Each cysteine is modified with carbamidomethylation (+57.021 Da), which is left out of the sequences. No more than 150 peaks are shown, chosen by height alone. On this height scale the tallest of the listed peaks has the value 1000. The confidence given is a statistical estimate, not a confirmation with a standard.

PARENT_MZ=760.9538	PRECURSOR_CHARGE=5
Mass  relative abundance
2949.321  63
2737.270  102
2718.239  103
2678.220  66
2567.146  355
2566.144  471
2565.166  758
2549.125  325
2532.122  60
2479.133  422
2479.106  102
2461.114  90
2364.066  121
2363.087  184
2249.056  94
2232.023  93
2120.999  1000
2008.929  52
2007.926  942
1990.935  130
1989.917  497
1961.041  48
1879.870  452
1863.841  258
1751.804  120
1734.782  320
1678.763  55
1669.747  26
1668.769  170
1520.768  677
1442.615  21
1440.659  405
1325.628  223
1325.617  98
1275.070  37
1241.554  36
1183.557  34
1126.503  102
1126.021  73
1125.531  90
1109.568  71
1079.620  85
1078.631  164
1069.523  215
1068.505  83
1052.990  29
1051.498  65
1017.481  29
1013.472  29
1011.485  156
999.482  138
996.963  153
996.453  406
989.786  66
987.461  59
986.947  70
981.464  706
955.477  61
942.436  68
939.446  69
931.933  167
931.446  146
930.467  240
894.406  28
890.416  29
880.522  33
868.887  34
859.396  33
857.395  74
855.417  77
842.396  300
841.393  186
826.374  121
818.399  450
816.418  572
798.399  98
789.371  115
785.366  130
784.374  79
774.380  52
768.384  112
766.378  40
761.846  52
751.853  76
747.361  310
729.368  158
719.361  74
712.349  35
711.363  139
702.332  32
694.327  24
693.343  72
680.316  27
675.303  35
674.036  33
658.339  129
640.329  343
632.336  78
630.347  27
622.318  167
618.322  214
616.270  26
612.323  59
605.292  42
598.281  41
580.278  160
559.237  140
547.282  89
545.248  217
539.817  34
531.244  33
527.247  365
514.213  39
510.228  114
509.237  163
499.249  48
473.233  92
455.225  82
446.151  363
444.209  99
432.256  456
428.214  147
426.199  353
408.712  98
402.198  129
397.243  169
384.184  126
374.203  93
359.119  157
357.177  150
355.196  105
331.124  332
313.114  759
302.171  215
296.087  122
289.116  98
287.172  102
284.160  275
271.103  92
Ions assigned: -
Potential peptides: unknown
Precursor neutral mass: 3799.733 Da

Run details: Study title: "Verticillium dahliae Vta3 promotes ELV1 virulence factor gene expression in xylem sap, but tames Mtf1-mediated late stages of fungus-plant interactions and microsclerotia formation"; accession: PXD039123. Taxon: Verticillium dahliae JR2. Conditions of this sample: strain: JR2; material: mycelium; medium: potato dextrose medium; time: 5 days growth; extract: GFP-Trap pull-down eluate. Cleavage enzyme: trypsin. For these measurements the instrument was Q Exactive HF. Where isotope peaks gave a fragment's charge, it was converted to its singly charged m/z.